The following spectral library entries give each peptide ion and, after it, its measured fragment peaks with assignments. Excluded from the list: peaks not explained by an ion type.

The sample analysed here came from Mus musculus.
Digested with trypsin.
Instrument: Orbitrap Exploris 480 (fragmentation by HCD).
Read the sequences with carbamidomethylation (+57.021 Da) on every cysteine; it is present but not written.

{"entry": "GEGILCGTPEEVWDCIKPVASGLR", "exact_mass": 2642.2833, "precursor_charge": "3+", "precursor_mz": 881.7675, "mzs": [699.415, 928.472, 1401.731, 244.093, 329.182, 356.145, 1215.652, 827.511, 175.119, 1100.626, 159.076, 159.092, 455.214, 187.071, 1007.510, 319.107, 503.295, 940.603, 133.043, 750.903, 815.425, 1500.797, 1079.019], "intensities": [100, 79, 49, 47, 45, 43, 34, 34, 31, 29, 28, 23, 21, 20, 19, 14, 13, 12, 11, 11, 11, 10, 10], "annotation": ["y7", "y16²⁺", "y12", "b3", "int ASGL", "int PEE", "y11", "y8", "y1", "y10", "a2", "imm. W", "int PEEV", "b2", "y18²⁺", "int CGT", "y5", "y9", "imm. C(cam)", "y13²⁺", "y14²⁺", "y13", "y19-NH3²⁺"]}
ID confidence: secure, 99%

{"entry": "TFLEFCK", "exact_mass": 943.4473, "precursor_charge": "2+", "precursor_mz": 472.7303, "mzs": [221.128, 120.081, 129.102, 307.143, 696.338, 454.209, 147.113, 583.252, 249.123, 565.243, 130.086, 133.043, 390.202, 289.131, 231.114, 843.408, 290.117], "intensities": [100, 48, 37, 32, 30, 26, 20, 16, 15, 9, 8, 7, 7, 5, 4, 4, 3], "annotation": ["a2", "imm. F", "y1-H2O", "y2", "y5", "y3", "y1", "y4", "b2", "y4-H2O", "y1-NH3", "imm. C(cam)", "int FLE", "y2-H2O", "b2-H2O", "y6", "y2-NH3"]}
ID confidence: secure, 99%

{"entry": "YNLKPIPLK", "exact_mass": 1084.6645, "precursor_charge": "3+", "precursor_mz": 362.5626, "mzs": [136.076, 129.102, 357.250, 147.113, 183.149, 130.086, 567.387, 200.139, 260.196, 211.144, 226.155, 278.113, 695.481, 242.184, 179.128, 261.087, 228.134], "intensities": [100, 27, 16, 12, 9, 6, 5, 4, 4, 3, 3, 3, 2, 1, 1, 1, 1], "annotation": ["imm. Y", "y1-H2O", "y3", "y1", "int PI-CO", "y1-NH3", "y5", "int NL-CO", "y2", "int PI", "int KP", "b2", "y6", "y2-H2O", "y3²⁺", "b2-NH3", "int NL"]}
ID confidence: secure, 99%

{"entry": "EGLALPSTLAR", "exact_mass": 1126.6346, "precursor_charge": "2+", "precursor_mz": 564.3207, "mzs": [644.372, 828.495, 757.457, 282.144, 300.155, 187.071, 175.119, 353.181, 371.189, 322.690, 185.128, 627.347, 547.320, 242.150, 157.134, 626.366, 169.061, 268.130, 343.197, 286.139, 399.224, 272.158, 460.290, 470.262, 159.076, 185.093, 158.092, 197.128, 246.156, 215.139, 739.451, 229.128], "intensities": [100, 19, 16, 15, 14, 13, 11, 8, 8, 6, 6, 5, 5, 5, 4, 4, 4, 3, 3, 2, 2, 2, 2, 2, 2, 1, 1, 1, 1, 1, 1, 1], "annotation": ["y6", "y8", "y7", "b3-H2O", "b3", "b2", "y1", "b4-H2O", "b4", "y6²⁺", "int LA", "y6-NH3", "y5", "int GLA", "int LA-CO", "y6-H2O", "b2-H2O", "int PST-H2O", "a4", "int PST", "int LPST", "a3", "y4", "int PSTLA", "a2", "int PS", "y1-NH3", "int TL-H2O", "y2", "int TL", "y7-H2O", "y2-NH3"]}
ID confidence: probable, 90%

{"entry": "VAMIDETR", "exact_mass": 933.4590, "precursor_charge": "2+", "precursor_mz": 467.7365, "mzs": [764.360, 633.319, 520.235, 835.396, 143.118, 171.113, 175.119, 276.166, 405.209, 217.137, 259.140, 158.092, 175.090, 245.077, 302.153, 503.210, 203.084, 112.087, 245.131, 360.157, 616.296, 459.208, 387.198, 217.082, 747.329, 818.377], "intensities": [100, 79, 73, 71, 63, 51, 42, 37, 35, 28, 10, 10, 8, 8, 6, 6, 5, 5, 4, 4, 3, 3, 3, 3, 3, 2], "annotation": ["y6", "y5", "y4", "y7", "a2", "b2", "y1", "y2", "y3", "int MI-CO", "y2-NH3", "y1-NH3", "int AM-CO", "int DE", "b3", "y4-NH3", "int AM", "imm. R-NH3", "int MI", "int MID", "y5-NH3", "int IDET", "y3-H2O", "int DE-CO", "y6-NH3", "y7-NH3"]}
ID confidence: secure, 99%